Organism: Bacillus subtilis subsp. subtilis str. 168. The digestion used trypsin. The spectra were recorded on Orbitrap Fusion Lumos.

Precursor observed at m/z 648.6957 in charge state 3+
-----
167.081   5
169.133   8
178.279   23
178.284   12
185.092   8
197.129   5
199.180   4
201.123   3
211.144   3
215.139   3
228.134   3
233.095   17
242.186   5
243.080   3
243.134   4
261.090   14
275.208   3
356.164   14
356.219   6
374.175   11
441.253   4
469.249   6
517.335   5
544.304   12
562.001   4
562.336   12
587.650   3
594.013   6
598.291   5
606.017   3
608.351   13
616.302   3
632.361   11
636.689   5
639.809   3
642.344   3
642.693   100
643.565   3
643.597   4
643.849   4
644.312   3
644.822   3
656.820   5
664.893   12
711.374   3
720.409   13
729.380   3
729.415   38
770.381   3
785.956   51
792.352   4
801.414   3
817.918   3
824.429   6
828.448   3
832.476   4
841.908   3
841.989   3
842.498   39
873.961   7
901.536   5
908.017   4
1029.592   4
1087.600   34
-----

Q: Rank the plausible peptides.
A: EMLLELKPSASIDEIKK
Confidence: high

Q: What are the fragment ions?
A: internal PS-H2O at 167.081, internal PS at 185.092, internal SI at 201.123, internal LE-CO at 215.139, a(2) at 233.095, internal LK at 242.186, b(2)-H2O at 243.080, internal LE at 243.134, b(2) at 261.090, y(2) at 275.208, b(3)-H2O at 356.164, internal LLE at 356.219, b(3) at 374.175, b(4)-H2O at 469.249, y(4) at 517.335, y(10)^2 at 544.304, y(15)^3 at 562.001, b(5)-H2O at 598.291, y(11)^2 at 608.351, b(5) at 616.302, y(5) at 632.361, p-H2O^3 at 642.693, y(12)^2 at 664.893, b(6)-H2O at 711.374, y(13)-H2O^2 at 720.409, b(6) at 729.380, y(13)^2 at 729.415, b(14)-NH3^2 at 770.381, y(14)^2 at 785.956, y(7) at 832.476, y(15)^2 at 842.498, y(16)^2 at 908.017, y(10) at 1087.600